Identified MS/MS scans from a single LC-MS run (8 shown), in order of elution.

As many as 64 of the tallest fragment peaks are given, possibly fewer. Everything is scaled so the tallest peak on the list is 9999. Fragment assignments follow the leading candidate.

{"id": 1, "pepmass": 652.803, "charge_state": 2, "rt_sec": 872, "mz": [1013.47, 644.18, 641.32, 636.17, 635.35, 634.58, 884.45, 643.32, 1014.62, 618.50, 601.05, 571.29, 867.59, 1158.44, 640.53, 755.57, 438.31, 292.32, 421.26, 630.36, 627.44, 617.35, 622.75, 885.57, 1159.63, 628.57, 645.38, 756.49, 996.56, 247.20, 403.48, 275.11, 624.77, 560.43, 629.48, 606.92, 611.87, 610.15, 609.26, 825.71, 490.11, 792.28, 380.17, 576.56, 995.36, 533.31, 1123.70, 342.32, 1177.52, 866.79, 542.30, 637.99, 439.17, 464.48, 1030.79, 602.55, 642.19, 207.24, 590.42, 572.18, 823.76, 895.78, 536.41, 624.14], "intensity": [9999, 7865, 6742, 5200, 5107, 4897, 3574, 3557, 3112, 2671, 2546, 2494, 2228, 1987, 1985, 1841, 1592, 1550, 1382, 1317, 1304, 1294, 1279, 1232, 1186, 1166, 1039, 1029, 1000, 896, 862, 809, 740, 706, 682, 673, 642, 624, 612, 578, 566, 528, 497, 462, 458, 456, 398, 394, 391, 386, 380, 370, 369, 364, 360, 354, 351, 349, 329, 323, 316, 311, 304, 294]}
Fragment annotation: y(3) +YQK at 438.31, y(6) +TSE at 755.57, y(7) +E at 884.45, y(8) +E at 1013.47, b(2) +YK at 292.32, b(3) +E at 421.26, b(7) at 867.59, b(9) +YQ at 1158.44, y(8)-H2O at 995.36, y(8)-NH3 at 996.56, y(9)-H2O at 1123.70, b(4)-NH3 at 533.31, y(2) or b(2)-NH3 at 275.11, precursor-H2O^2 at 644.18, y(3) 13C at 439.17, y(6) 13C at 756.49, y(7) 13C at 885.57, y(8) 13C at 1014.62, b(9) 13C at 1159.63
Top candidate: YKEETSEYQK
Probability: 0.99
Calculated mass: 1303.5932 Da
Cleavages seen: 5 of 9

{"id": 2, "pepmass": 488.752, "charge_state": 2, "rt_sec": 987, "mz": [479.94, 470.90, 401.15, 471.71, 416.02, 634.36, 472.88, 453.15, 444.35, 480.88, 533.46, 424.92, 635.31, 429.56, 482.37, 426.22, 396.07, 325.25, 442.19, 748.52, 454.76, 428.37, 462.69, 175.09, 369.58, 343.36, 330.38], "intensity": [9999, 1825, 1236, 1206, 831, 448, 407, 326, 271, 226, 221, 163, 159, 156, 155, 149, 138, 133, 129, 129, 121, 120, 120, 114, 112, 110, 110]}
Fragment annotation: y(5) at 533.46, y(6) +T at 634.36, y(9)^2 +GTL at 453.15, b(5) at 444.35, y(8)-H2O^2 at 416.02, precursor-H2O^2 at 479.94, y(6) 13C at 635.31
Top candidate: AGTLTEEGAK
Probability: 0.90
Calculated mass: 975.4873 Da
Cleavages seen: 3 of 9

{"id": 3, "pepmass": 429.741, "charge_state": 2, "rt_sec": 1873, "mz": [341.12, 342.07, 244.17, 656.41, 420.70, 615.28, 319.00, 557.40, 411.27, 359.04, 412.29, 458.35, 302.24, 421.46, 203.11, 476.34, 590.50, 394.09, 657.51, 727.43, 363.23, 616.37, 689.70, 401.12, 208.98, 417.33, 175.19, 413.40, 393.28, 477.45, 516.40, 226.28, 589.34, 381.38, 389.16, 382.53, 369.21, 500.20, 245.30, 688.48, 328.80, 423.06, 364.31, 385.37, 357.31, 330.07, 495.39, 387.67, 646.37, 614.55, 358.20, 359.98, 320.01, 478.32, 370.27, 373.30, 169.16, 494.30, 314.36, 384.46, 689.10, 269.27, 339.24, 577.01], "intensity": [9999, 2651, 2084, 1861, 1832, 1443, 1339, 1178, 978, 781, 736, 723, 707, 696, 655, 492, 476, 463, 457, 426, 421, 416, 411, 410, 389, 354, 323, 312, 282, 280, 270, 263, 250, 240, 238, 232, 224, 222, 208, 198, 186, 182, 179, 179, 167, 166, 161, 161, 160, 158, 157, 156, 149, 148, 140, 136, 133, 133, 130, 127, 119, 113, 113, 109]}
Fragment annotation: y(2) +PK at 244.17, y(4) +VD at 458.35, y(5) +V at 557.40, y(6) +V at 656.41, y(7) +A at 727.43, b(2) +MA at 203.11, b(3) +V at 302.24, b(4) +V at 401.12, b(5) +V at 500.20, b(6) +D at 615.28, y(3)-H2O at 341.12, a(2) at 175.19, precursor-H2O^2 at 420.70, b(6) 13C at 616.37, y(6) 13C at 657.51
Top candidate: MAVVVDPK
Probability: 0.99
Calculated mass: 857.4681 Da
Cleavages seen: 6 of 7

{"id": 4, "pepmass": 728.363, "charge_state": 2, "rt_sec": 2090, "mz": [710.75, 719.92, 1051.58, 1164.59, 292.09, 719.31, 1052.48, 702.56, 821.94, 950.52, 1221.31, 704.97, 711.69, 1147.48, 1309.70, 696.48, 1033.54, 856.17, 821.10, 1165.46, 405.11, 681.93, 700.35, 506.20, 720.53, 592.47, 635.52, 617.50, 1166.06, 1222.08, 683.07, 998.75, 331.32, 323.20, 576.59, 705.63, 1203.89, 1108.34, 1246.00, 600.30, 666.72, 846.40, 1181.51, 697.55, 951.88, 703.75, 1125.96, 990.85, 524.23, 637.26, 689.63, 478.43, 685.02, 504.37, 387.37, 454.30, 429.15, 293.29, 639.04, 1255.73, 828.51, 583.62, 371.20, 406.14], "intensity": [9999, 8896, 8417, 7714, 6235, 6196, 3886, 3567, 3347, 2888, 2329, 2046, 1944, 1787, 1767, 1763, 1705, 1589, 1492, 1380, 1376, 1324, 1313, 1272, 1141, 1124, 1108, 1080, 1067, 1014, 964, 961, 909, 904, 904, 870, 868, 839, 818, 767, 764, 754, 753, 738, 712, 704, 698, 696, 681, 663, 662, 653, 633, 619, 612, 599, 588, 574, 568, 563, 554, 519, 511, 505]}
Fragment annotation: y(3) +IAK at 331.32, y(5) +NM(+15.99) at 592.47, y(8) +ETQ at 950.52, y(9) +T at 1051.58, y(10) +L at 1164.59, b(2) +YQ at 292.09, b(3) +L at 405.11, b(4) +T at 506.20, b(5) +E at 635.52, b(11) at 1309.70, y(9)-H2O at 1033.54, y(10)-NH3 at 1147.48, b(3)-H2O at 387.37, b(7)-H2O at 846.40, b(9)-NH3 at 1108.34, precursor-H2O^2 at 719.31, b(3) 13C at 406.14, y(9) 13C at 1052.48, y(10) 13C at 1165.46
Top candidate: YQLTETQNM(+15.99)IAK
Probability: 0.99
Calculated mass: 1454.7075 Da
Cleavages seen: 7 of 11

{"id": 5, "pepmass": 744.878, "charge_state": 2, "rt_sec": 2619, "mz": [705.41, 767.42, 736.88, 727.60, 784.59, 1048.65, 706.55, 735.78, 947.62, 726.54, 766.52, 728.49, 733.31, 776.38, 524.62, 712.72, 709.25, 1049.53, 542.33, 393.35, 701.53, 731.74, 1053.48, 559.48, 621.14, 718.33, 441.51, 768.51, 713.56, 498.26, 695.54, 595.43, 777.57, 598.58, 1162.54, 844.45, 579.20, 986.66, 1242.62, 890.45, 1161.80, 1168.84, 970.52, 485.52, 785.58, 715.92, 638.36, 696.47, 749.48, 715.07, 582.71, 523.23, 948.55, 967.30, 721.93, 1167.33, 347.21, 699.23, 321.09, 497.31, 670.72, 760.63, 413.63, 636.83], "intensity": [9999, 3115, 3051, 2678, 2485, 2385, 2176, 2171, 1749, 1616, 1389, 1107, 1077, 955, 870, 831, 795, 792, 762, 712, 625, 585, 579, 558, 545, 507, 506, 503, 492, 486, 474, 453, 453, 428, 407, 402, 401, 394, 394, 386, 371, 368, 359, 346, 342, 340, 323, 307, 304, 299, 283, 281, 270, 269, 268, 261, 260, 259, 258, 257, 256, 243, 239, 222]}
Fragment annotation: y(6) at 705.41, y(7) +A at 776.38, y(8) +N at 890.45, y(9) +G at 947.62, y(10) +T at 1048.65, b(4) at 441.51, b(5) +T at 542.33, b(8) +GNA at 784.59, b(7)-H2O at 695.54, b(8)-H2O at 766.52, b(8)-NH3 at 767.42, b(5)-H2O or y(10)^2 at 524.62, precursor-H2O^2 at 735.78, y(6) 13C at 706.55, b(8)-NH3 13C at 768.51, y(7) 13C at 777.57, b(8) 13C at 785.58, y(9) 13C at 948.55, y(10) 13C at 1049.53
Top candidate: LTLITGNAPGNDM(+15.99)R
Probability: 0.98
Calculated mass: 1487.7402 Da
Cleavages seen: 5 of 13

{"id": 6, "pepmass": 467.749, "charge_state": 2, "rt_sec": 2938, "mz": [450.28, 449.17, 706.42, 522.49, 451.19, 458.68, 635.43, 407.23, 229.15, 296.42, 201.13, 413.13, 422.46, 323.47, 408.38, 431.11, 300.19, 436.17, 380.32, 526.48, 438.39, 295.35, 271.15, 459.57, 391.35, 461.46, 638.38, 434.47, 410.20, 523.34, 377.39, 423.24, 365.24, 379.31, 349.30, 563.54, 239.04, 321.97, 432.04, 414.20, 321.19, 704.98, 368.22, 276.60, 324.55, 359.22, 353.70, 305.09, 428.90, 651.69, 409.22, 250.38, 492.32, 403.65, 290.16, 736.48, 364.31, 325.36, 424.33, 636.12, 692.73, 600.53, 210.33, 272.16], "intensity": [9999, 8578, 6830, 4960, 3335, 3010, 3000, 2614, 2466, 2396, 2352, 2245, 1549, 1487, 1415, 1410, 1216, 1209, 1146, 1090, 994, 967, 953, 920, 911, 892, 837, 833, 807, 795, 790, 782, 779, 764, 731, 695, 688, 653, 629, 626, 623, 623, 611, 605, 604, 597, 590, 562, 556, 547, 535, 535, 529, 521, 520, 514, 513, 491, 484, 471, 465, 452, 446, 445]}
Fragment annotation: y(3) +M(+15.99)DK at 409.22, y(4) +I at 522.49, y(5) +L at 635.43, y(6) +A at 706.42, y(7)^2 +L at 410.20, b(2) +DL at 229.15, b(3) +A at 300.19, b(4) +L at 413.13, b(5) +I at 526.48, a(2) at 201.13, precursor-H2O^2 at 458.68, b(4) 13C at 414.20, y(4) 13C at 523.34
Top candidate: DLALIM(+15.99)DK
Probability: 0.95
Calculated mass: 933.4841 Da
Cleavages seen: 5 of 7

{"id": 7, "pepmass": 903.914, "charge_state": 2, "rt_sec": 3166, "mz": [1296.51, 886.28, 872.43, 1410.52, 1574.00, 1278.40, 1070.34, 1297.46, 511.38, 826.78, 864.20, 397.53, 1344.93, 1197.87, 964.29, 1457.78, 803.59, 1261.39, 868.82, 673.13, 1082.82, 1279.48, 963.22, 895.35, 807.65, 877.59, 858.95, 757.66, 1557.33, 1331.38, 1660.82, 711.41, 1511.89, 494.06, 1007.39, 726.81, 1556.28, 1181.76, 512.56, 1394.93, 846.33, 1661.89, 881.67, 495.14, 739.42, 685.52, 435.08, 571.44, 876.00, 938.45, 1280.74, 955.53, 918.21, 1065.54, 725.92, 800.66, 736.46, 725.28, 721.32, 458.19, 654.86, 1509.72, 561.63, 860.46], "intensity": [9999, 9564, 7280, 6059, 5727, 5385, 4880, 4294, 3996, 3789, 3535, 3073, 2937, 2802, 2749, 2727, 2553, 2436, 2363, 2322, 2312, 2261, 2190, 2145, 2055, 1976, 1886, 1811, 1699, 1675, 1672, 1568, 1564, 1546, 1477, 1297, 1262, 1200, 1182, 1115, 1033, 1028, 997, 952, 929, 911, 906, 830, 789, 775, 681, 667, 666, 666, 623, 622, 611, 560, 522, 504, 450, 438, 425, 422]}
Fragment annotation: y(3) +YSK at 397.53, y(4) +N at 511.38, y(7) +TTI at 826.78, y(8) +E at 955.53, y(10) +QN at 1197.87, y(11) +M(+15.99) at 1344.93, y(11)^2 at 673.13, y(12) +L at 1457.78, b(9) at 1082.82, b(13) at 1574.00, b(14) +S at 1660.82, b(9)-NH3 at 1065.54, precursor-H2O^2 at 895.35, y(4) 13C at 512.56, b(14) 13C at 1661.89
Top candidate: DSFLM(+15.99)QNETTINYSK
Probability: 0.99
Calculated mass: 1805.8142 Da
Cleavages seen: 10 of 14

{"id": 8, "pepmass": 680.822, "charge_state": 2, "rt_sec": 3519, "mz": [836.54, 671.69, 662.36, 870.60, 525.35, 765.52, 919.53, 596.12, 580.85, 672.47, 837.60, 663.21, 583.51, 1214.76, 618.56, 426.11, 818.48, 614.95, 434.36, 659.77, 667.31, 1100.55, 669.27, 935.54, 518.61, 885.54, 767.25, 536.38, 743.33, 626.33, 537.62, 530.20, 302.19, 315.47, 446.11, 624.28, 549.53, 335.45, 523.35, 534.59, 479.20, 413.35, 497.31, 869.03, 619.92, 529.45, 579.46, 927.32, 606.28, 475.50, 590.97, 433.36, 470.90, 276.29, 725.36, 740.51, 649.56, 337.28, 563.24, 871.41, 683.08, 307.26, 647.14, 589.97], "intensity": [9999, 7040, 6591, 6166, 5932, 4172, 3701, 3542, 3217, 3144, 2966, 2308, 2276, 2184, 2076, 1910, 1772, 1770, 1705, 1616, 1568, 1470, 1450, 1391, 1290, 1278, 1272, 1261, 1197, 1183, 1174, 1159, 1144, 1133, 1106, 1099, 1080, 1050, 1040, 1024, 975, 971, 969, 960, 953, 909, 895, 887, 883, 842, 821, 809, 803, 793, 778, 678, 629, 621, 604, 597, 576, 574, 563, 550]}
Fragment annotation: y(5) at 618.56, y(6) +F at 765.52, y(7) +A at 836.54, y(8) +V at 935.54, b(5) at 426.11, b(6) +V at 525.35, b(8) +AF at 743.33, b(12) at 1214.76, y(7)-H2O at 818.48, b(4)-H2O at 337.28, b(8)-H2O at 725.36, precursor-H2O^2 at 671.69, y(7) 13C at 837.60
Top candidate: (-17.03)-QGGEAVAFDQIDK
Probability: 0.90
Calculated mass: 1359.6307 Da
Cleavages seen: 5 of 12

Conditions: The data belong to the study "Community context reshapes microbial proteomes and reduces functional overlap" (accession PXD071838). Seven gut bacterial species were grown in YCFA medium with wheat straw fiber or fructose as single cultures, pairwise cultures and four-member consortia to test how community partners reshape each species' proteome. Cell pellets and culture supernatants were profiled by GeLC-MS/MS or fractionated shotgun proteomics. Proteins were proteolysed with trypsin. Fragmented by CID. Fragment m/z values are accurate only to about 0.5.